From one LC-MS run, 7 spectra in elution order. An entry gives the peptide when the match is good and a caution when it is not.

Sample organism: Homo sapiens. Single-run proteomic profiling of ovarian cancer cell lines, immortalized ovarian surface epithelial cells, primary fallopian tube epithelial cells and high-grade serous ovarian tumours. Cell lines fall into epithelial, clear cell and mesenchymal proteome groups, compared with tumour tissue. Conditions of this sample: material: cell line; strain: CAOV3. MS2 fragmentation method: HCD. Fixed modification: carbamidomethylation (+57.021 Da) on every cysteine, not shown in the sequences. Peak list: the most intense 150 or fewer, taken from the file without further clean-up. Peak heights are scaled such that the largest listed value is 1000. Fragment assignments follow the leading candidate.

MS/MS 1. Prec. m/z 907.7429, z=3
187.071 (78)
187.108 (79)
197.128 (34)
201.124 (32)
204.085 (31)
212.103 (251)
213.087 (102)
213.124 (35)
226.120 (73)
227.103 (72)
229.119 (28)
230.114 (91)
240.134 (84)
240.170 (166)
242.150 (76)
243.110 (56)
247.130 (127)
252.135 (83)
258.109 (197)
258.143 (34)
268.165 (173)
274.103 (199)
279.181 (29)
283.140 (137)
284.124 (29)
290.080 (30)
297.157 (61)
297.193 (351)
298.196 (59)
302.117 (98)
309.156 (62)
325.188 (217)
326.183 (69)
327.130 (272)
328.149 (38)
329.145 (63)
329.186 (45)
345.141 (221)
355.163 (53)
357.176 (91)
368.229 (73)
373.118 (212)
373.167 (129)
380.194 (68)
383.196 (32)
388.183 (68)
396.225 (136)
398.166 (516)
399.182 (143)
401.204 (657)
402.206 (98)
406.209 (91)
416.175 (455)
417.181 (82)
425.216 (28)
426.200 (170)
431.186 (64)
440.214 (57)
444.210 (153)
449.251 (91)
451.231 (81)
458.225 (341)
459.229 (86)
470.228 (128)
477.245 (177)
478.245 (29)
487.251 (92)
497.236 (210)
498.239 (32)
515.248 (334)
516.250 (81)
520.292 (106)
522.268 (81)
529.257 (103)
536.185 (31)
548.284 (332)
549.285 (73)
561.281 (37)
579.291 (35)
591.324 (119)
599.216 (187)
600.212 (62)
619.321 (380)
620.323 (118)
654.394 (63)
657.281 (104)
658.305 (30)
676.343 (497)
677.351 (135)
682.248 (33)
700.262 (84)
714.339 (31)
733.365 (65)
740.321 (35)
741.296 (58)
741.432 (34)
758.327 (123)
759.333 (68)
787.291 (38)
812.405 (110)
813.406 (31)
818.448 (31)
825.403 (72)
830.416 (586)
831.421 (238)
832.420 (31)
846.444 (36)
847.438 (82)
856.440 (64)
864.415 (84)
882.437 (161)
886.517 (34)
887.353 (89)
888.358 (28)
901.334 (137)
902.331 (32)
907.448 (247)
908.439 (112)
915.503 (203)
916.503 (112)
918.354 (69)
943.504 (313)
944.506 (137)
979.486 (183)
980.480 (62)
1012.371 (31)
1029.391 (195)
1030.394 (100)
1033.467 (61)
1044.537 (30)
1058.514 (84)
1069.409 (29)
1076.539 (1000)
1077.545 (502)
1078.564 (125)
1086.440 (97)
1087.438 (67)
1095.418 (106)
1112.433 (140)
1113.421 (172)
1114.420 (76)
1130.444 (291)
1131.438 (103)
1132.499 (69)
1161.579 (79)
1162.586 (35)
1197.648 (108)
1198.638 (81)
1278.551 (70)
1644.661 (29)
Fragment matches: 247.130 = y(2); 401.204 = y(4); 458.225 = y(5); 529.257 = y(6); 825.403 = y(10); 882.437 = y(11); 979.486 = y(12); 1076.539 = y(13); 187.108 = b(2); 258.143 = b(3); 373.167 = b(4); 444.210 = b(5); 515.248 = b(6); 887.353 = b(9); 229.119 = y(2)-H2O; 383.196 = y(4)-H2O; 440.214 = y(5)-H2O; 864.415 = y(11)-H2O; 1058.514 = y(13)-H2O; 240.134 = b(3)-H2O; 355.163 = b(4)-H2O; 426.200 = b(5)-H2O; 497.236 = b(6)-H2O; 487.251 = a(6); 212.103 = int GPG; 226.120 = int PGA; 252.135 = int PPG; 258.109 = int ADA; 268.165 = int PGI; 274.103 = int SAD; 283.140 = int GPGA; 284.124 = int APD; 297.157 = int PGAA; 309.156 = int PGPG; 325.188 = int GPGI; 328.149 = int PET; 329.145 = int ADAA; 345.141 = int SADA; 373.118 = int PDC; 380.194 = int PGPGA; 406.209 = int PPGPG; 425.216 = int PGAAAG; 431.186 = int TSNQ; 451.231 = int PGPGAA; 477.245 = int PPGPGA; 599.216 = int PDCPE; 657.281 = int PETSNQ; 700.262 = int PDCPET; 402.206 = y(4) 13C; 459.229 = y(5) 13C; 478.245 = int PPGPGA 13C; 498.239 = b(6)-H2O 13C; 516.250 = b(6) 13C; 888.358 = b(9) 13C; 1077.545 = y(13) 13C
Call: VSADAAPDCPETSNQTPPGPGAAAGPGID with an M+1 precursor [0.65] / VSADAAPDCPETSN(+0.98)QTPPGPGAAAGPGID [0.15] / VSADAAPDCPETSNQ(+0.98)TPPGPGAAAGPGID [0.05]

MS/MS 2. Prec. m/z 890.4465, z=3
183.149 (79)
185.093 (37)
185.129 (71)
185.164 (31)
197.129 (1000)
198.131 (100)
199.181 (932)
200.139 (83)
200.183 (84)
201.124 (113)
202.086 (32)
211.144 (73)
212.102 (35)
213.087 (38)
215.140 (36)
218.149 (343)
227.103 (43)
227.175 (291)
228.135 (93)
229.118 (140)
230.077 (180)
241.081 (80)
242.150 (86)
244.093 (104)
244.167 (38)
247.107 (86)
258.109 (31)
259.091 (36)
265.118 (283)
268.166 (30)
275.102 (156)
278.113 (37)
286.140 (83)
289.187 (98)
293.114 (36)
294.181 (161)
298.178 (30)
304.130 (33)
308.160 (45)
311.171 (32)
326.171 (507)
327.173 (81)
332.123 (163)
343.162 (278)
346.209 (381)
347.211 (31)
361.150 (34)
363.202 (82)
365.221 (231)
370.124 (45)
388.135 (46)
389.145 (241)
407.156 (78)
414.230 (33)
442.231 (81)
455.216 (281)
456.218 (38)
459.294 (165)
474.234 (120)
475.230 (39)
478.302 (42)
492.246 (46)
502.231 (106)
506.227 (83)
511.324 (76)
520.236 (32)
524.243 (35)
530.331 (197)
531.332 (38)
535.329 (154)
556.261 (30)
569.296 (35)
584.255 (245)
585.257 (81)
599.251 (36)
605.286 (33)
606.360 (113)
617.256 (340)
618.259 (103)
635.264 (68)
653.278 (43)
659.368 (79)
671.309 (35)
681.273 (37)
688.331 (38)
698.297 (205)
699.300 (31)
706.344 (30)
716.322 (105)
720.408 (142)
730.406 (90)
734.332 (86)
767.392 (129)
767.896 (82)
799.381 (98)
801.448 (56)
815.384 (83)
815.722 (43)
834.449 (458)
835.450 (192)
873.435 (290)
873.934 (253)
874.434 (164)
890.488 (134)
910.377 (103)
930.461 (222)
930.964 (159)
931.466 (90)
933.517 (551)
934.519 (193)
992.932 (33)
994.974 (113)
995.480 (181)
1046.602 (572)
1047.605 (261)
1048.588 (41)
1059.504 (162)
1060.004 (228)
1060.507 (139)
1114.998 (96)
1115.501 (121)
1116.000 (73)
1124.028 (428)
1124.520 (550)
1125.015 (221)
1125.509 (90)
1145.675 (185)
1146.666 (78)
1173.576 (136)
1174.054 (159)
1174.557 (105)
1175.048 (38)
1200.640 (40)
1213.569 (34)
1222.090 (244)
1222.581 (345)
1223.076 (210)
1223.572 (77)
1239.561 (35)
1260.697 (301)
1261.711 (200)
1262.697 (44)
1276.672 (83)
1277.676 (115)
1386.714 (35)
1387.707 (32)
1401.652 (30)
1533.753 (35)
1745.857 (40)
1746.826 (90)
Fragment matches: 218.149 = y(2); 289.187 = y(3); 346.209 = y(4); 459.294 = y(5); 530.331 = y(6); 659.368 = y(7); 730.406 = y(8); 801.448 = y(9); 1200.640 = y(12); 1386.714 = y(13); 1533.753 = y(14); 767.392 = y(14)++; 1745.857 = y(16); 873.435 = y(16)++; 930.461 = y(17)++; 994.974 = y(18)++; 1059.504 = y(19)++; 1124.028 = y(20)++; 1173.576 = y(21)++; 1222.090 = y(22)++; 227.175 = b(2); 200.139 = y(2)-H2O; 201.124 = y(2)-NH3; 1114.998 = y(20)-H2O++; 1213.569 = y(22)-NH3++; 199.181 = a(2); 242.150 = int ALG; 308.160 = int PVE-H2O; 326.171 = int PVE; 343.162 = int AAEA; 370.124 = int EEE-H2O; 388.135 = int EEE; 455.216 = int PVEE; 584.255 = int PVEEE; 605.286 = int FWN(+0.98)R; 698.297 = int PVEEEN; 200.183 = a(2) 13C; 327.173 = int PVE 13C; 347.211 = y(4) 13C; 456.218 = int PVEE 13C; 531.332 = y(6) 13C; 585.257 = int PVEEE 13C; 699.300 = int PVEEEN 13C; 767.896 = y(14)++ 13C; 873.934 = y(16)++ 13C; 874.434 = y(16)++ 13C2; 930.964 = y(17)++ 13C; 931.466 = y(17)++ 13C2; 995.480 = y(18)++ 13C; 1060.004 = y(19)++ 13C; 1060.507 = y(19)++ 13C2; 1115.501 = y(20)-H2O++ 13C; 1116.000 = y(20)-H2O++ 13C2; 1222.581 = y(22)++ 13C; 1223.076 = y(22)++ 13C2; 1223.572 = y(22)++ 13C3; 1387.707 = y(13) 13C
Call: IIPVEEENPDFWN(+0.98)RQAAEALGAAK [0.50] / IIPVEEENPDFWNRQ(+0.98)AAEALGAAK [0.45]

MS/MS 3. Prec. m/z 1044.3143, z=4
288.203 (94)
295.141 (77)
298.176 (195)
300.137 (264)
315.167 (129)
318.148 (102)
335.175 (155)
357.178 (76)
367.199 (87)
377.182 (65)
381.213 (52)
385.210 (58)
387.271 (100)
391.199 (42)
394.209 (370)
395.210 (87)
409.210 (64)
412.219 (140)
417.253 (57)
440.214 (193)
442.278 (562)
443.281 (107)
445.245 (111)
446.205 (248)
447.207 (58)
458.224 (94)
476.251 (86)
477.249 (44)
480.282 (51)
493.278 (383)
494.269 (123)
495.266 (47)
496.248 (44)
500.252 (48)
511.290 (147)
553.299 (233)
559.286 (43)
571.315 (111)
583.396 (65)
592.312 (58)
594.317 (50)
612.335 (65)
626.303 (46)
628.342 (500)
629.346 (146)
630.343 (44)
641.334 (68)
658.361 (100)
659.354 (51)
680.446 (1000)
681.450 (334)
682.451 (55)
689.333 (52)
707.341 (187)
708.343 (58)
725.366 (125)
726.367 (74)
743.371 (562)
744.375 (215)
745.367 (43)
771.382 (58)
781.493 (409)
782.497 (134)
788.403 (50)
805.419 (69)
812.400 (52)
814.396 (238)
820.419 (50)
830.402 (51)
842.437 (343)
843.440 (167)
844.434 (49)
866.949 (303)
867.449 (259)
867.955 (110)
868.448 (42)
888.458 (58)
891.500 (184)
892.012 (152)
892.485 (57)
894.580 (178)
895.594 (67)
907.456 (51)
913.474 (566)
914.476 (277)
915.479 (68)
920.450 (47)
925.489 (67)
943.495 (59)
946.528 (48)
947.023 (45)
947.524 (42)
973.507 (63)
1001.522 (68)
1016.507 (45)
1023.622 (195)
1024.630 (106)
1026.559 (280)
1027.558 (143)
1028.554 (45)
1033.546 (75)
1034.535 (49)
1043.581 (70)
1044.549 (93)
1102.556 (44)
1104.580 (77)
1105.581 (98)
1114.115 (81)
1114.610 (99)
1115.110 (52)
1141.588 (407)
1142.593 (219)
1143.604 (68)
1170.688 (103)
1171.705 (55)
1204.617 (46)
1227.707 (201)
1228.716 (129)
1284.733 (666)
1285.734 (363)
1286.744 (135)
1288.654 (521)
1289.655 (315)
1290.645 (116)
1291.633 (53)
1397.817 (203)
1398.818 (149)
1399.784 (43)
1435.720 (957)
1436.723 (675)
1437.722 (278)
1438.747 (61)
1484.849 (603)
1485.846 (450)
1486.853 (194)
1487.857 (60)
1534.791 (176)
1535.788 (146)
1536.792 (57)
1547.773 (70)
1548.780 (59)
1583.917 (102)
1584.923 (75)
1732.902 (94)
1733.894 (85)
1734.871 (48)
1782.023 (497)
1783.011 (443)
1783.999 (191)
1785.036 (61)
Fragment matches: 288.203 = y(2); 387.271 = y(3); 583.396 = y(5); 680.446 = y(6); 781.493 = y(7); 894.580 = y(8); 1023.622 = y(9); 1170.688 = y(10); 1227.707 = y(11); 1284.733 = y(12); 1397.817 = y(13); 1484.849 = y(14); 1583.917 = y(15); 1782.023 = y(17); 1114.115 = y(21)++; 946.528 = y(18)-H2O++; 298.176 = int SPI; 300.137 = int MSV-H2O; 315.167 = int SVQ; 318.148 = int MSV; 385.210 = int PTVS; 412.219 = int SVQP; 446.205 = int MSVQ; 447.207 = int MSVQ 13C; 681.450 = y(6) 13C; 682.451 = y(6) 13C2; 782.497 = y(7) 13C; 947.023 = y(18)-H2O++ 13C; 947.524 = y(18)-H2O++ 13C2; 1024.630 = y(9) 13C; 1114.610 = y(21)++ 13C; 1115.110 = y(21)++ 13C2; 1228.716 = y(11) 13C; 1285.734 = y(12) 13C; 1286.744 = y(12) 13C2; 1398.818 = y(13) 13C; 1485.846 = y(14) 13C; 1486.853 = y(14) 13C2; 1487.857 = y(14) 13C3; 1584.923 = y(15) 13C; 1783.011 = y(17) 13C
Call: EAMN(+0.98)YEGSPIKVTLATLKMSVQPTVSLGGFEITPPVVLR [0.55] / EAMNYEGSPIKVTLATLKMSVQPTVSLGGFEITPPVVLR with an M+1 precursor [0.25] / EAMNYEGSPIKVTLATLKMSVQ(+0.98)PTVSLGGFEITPPVVLR [0.05]

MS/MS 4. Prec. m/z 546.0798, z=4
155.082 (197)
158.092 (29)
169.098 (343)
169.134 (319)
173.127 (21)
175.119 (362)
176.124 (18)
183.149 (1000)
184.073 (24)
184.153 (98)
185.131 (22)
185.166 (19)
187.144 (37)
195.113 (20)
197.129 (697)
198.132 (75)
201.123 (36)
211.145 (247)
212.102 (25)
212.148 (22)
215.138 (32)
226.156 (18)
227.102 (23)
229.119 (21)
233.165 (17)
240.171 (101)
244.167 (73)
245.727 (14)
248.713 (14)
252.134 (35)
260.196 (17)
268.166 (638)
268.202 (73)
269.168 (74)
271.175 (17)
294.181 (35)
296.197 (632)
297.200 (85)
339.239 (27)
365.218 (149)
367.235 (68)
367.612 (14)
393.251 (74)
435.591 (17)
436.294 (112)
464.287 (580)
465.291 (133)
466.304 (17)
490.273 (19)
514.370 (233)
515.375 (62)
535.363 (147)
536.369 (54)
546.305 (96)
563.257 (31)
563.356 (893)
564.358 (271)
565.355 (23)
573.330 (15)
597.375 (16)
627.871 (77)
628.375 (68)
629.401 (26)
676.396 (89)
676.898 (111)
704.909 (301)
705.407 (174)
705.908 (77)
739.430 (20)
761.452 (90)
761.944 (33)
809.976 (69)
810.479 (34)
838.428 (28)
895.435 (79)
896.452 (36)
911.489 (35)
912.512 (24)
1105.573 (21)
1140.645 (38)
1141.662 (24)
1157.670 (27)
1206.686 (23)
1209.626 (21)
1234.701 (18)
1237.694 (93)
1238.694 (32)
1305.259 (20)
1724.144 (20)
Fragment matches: 175.119 = y(1); 514.370 = y(4); 629.401 = y(5); 1157.670 = y(10); 627.871 = y(11)++; 676.396 = y(12)++; 704.909 = y(13)++; 761.452 = y(14)++; 809.976 = y(15)++; 197.129 = b(2); 296.197 = b(3); 393.251 = b(4); 464.287 = b(5); 563.356 = b(6); 158.092 = y(1)-NH3; 271.175 = y(2)-NH3; 1140.645 = y(10)-NH3; 169.134 = a(2); 268.202 = a(3); 436.294 = a(5); 535.363 = a(6); 155.082 = int GP; 169.098 = int PA; 183.149 = int PI-CO; 195.113 = int PP; 201.123 = int DI-CO; 211.145 = int PI; 229.119 = int DI; 252.134 = int GPP; 268.166 = int VPA; 365.218 = int PAVP; 367.235 = int VVPA; 176.124 = y(1) 13C; 184.153 = int PI-CO 13C; 198.132 = b(2) 13C; 212.148 = int PI 13C; 269.168 = int VPA 13C; 297.200 = b(3) 13C; 465.291 = b(5) 13C; 515.375 = y(4) 13C; 536.369 = a(6) 13C; 564.358 = b(6) 13C; 628.375 = y(11)++ 13C; 676.898 = y(12)++ 13C; 705.407 = y(13)++ 13C; 705.908 = y(13)++ 13C2; 810.479 = y(15)++ 13C
Call: PVVPAVPIGPPPAGFRDILLR [0.99]

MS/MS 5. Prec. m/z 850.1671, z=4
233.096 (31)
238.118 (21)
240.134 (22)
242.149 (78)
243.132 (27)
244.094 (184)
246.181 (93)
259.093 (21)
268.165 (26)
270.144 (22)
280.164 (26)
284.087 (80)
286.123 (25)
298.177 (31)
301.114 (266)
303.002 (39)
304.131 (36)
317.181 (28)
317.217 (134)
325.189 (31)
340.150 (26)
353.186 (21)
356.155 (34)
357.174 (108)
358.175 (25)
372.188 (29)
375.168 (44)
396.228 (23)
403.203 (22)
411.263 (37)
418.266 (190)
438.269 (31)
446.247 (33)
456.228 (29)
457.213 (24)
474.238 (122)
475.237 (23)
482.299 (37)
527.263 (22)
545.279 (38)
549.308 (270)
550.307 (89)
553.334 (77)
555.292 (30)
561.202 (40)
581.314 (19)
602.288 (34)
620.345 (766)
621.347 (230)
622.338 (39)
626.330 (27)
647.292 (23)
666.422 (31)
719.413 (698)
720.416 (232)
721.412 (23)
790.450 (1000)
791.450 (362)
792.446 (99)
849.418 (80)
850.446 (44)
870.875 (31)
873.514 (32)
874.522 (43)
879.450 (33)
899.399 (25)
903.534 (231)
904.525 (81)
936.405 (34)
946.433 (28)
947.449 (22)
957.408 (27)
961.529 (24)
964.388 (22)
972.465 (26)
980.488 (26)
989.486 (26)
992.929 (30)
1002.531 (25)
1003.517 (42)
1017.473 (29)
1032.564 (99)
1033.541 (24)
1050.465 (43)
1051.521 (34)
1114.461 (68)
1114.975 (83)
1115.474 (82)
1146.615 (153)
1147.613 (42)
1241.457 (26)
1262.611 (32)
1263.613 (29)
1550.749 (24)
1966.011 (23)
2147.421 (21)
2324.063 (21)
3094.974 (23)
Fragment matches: 246.181 = y(2); 317.217 = y(3); 418.266 = y(4); 549.308 = y(5); 620.345 = y(6); 719.413 = y(7); 790.450 = y(8); 903.534 = y(9); 1146.615 = y(11); 1002.531 = y(18)++; 268.165 = b(2); 325.189 = b(3); 233.096 = int MT; 242.149 = int AVA; 243.132 = int LE; 244.094 = int QD; 259.093 = int EE; 286.123 = int AMT-H2O; 301.114 = int GQD; 304.131 = int AMT; 357.174 = int INE; 375.168 = int AMTA; 403.203 = int VAMT; 358.175 = int INE 13C; 550.307 = y(5) 13C; 621.347 = y(6) 13C; 720.416 = y(7) 13C; 791.450 = y(8) 13C; 1147.613 = y(11) 13C
Call: (+42.01)-PKGQDMETEAHQNKLEEMINELAVAMTAVK [0.90]

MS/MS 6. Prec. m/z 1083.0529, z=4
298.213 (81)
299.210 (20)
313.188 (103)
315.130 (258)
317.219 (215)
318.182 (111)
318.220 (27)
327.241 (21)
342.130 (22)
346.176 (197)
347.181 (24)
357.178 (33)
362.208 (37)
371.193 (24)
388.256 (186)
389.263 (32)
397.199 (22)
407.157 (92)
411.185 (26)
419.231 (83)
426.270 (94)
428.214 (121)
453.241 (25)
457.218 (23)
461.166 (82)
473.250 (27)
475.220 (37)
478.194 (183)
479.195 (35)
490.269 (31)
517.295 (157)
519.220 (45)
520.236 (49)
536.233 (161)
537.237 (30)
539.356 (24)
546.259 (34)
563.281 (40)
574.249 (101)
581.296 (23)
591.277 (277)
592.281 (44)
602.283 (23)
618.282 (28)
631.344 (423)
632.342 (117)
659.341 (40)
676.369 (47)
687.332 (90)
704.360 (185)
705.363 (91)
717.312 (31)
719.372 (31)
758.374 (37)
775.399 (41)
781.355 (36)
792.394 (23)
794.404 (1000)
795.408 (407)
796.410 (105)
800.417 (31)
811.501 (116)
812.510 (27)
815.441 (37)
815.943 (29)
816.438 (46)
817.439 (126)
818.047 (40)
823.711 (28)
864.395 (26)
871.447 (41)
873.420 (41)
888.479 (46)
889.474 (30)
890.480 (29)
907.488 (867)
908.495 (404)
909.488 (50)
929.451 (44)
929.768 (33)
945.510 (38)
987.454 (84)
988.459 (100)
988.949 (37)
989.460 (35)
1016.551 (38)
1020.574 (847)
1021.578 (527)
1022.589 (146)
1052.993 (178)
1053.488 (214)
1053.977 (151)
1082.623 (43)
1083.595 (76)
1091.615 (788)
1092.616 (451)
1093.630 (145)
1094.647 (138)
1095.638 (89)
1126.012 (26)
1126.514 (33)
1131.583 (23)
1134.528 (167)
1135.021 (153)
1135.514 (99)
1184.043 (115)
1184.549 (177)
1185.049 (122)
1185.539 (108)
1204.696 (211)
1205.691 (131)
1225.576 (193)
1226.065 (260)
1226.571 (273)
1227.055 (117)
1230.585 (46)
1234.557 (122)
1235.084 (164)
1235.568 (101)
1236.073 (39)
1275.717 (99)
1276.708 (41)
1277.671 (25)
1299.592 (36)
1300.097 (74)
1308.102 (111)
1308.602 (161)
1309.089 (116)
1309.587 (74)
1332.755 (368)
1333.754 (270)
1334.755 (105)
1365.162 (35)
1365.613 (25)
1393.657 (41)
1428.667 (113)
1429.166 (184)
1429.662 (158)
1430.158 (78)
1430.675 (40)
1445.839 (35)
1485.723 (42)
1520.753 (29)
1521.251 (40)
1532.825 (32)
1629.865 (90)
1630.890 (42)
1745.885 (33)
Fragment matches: 317.219 = y(3); 388.256 = y(4); 517.295 = y(5); 631.344 = y(6); 794.404 = y(7); 907.488 = y(8); 1020.574 = y(9); 1091.615 = y(10); 1204.696 = y(11); 1332.755 = y(13); 1445.839 = y(14); 299.210 = y(3)-H2O; 298.213 = int LAL; 313.188 = int GALA; 315.130 = int NEA; 318.182 = int FLG; 357.178 = int QEV; 362.208 = int TFL; 407.157 = int YNE; 419.231 = int TFLG; 428.214 = int NEAL; 478.194 = int YNEA; 519.220 = int NFQE; 318.220 = y(3) 13C; 389.263 = y(4) 13C; 479.195 = int YNEA 13C; 632.342 = y(6) 13C; 795.408 = y(7) 13C; 796.410 = y(7) 13C2; 908.495 = y(8) 13C; 1021.578 = y(9) 13C; 1022.589 = y(9) 13C2; 1092.616 = y(10) 13C; 1205.691 = y(11) 13C; 1333.754 = y(13) 13C; 1334.755 = y(13) 13C2
Call: (+42.01)-ARLMEDLDRNKDQEVNFQEYVTFLGALALIYNEALKG [0.90]

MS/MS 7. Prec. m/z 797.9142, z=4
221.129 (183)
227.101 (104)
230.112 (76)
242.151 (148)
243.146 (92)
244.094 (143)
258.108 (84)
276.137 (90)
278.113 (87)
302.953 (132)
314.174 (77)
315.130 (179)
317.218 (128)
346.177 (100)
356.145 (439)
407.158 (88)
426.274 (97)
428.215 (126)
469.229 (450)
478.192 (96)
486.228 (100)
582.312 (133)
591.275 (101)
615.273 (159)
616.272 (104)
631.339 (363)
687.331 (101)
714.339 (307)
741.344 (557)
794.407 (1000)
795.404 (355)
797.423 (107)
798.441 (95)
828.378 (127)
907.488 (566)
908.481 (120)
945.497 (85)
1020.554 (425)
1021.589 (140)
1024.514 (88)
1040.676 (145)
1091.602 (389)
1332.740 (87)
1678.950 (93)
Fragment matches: 317.218 = y(3); 631.339 = y(6); 794.407 = y(7); 907.488 = y(8); 1020.554 = y(9); 1091.602 = y(10); 1332.740 = y(13); 243.146 = b(2); 486.228 = b(4); 615.273 = b(5); 714.339 = b(6); 828.378 = b(7); 230.112 = int QE-CO; 242.151 = int LGA; 244.094 = int DQ; 258.108 = int QE; 278.113 = int YN; 315.130 = int NEA; 407.158 = int YNE; 428.215 = int NEAL; 478.192 = int YNEA; 616.272 = b(5) 13C; 795.404 = y(7) 13C
Call: NKDQEVNFQEYVTFLGALALIYNEALKG with an M+1 precursor [0.85] / other [0.15]